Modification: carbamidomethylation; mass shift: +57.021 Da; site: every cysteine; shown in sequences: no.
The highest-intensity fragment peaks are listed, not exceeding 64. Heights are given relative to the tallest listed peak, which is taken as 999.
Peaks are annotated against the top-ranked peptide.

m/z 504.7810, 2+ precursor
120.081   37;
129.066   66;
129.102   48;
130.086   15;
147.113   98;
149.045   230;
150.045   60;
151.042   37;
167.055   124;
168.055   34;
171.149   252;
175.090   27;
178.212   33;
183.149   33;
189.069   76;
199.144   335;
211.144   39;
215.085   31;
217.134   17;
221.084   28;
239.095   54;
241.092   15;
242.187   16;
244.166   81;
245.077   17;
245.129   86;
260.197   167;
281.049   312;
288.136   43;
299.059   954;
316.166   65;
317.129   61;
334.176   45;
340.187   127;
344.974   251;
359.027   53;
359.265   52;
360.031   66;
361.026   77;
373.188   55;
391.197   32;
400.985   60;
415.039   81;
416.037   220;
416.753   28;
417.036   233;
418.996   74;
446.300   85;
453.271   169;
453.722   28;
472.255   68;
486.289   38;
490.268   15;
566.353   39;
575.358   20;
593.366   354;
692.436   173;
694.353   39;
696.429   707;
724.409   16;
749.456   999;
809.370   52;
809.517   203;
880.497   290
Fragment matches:
ion	m/z
y(1)+ +K	147.113
y(2)+ +L	260.197
y(3)+ +V	359.265
y(4)+ +S	446.300
y(5)+ +F	593.366
y(6)+ +V	692.436
y(7)+ +G	749.456
y(8)+ +M	880.497
b(2)+ +GA	129.066
b(4)+ +MG	317.129
y(1)-H2O+	129.102
y(1)-NH3+	130.086
y(2)-H2O+	242.187
y(5)-H2O+	575.358
int MGV	288.136
int VFS-H2O	316.166
int VFS	334.176
int GVFS	391.197
immonium F	120.081
Hits:
- GAMGVFSVLK: 99%
Formula: C46H77N11O12S | Explained intensity: 32% | Cleavages seen: 8 of 9 | Protein match: Transducin beta-like protein 3 (LOC113492152, A0A7E5VAH3) | Residues: 147-156 | Organism: Trichoplusia ni | Measured neutral mass: 1007.547 Da

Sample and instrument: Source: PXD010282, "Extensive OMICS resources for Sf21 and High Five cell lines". Species in the dataset: Spodoptera frugiperda and Trichoplusia ni. Proteins were digested with trypsin. Where isotope peaks gave a fragment's charge, it was converted to its singly charged m/z.